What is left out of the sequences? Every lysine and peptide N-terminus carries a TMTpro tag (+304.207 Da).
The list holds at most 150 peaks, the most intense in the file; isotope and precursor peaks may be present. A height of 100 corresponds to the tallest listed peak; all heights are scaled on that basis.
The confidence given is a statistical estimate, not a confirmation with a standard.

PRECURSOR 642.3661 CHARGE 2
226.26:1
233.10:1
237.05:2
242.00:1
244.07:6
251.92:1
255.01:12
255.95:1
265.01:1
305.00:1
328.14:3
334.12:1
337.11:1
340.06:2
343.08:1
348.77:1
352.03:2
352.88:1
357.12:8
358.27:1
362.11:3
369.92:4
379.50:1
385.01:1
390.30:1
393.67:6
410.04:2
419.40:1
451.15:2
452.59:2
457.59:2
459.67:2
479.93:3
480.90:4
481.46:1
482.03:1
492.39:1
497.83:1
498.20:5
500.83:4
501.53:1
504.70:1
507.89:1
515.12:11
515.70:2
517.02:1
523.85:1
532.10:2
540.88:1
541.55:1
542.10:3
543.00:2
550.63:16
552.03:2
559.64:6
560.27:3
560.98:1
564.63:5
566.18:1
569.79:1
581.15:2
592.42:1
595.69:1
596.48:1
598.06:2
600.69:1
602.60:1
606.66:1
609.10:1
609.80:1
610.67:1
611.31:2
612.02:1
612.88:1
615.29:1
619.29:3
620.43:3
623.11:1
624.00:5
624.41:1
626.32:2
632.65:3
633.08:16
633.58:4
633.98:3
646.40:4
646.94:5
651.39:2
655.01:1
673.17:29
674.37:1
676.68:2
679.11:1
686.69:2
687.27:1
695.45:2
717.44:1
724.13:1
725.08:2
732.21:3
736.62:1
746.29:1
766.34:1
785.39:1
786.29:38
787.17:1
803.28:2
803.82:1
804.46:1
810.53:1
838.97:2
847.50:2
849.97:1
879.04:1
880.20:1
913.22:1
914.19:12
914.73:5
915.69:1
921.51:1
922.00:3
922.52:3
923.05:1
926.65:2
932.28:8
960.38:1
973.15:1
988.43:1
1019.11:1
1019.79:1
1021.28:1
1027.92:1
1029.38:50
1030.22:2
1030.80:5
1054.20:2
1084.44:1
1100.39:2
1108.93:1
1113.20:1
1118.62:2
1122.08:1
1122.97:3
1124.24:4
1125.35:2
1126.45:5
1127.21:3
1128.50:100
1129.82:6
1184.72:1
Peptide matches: {"GPTLIQDVH": 0.99}
Formula: C51[13C]7H95N13[15N]2O17
Calculated mass: 1282.7206 Da
Mass error: -2.3 ppm
Intensity explained: 49%
Specificity: one end was not made by the enzyme
Peak assignments: 255.01 (y2); 362.11 (b1); 369.92 (y3); 542.10 (b3-H2O); 560.27 (b3); 633.08 (precursor-H2O++); 673.17 (b4); 786.29 (b5); 787.17 (b5 iso1); 914.19 (b6); 1029.38 (b7); 1030.22 (b7 iso1); 1128.50 (b8)

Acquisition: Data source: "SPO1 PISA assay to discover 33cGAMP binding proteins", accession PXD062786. The sample is from Bacillus phage SPO1. Sample details: material: phage-infected cell lysate; extract: soluble protein after heat treatment (PISA); multiplexed conditions: buffer control, 3′3′-cGAMP 200 µM, 3′3′-cGG 200 µM; heat gradient 48–58 °C. Cleaved with trypsin. Which instrument and fragmentation? Orbitrap Eclipse and CID. Fragment masses are of low resolution, good to about 0.5 m/z.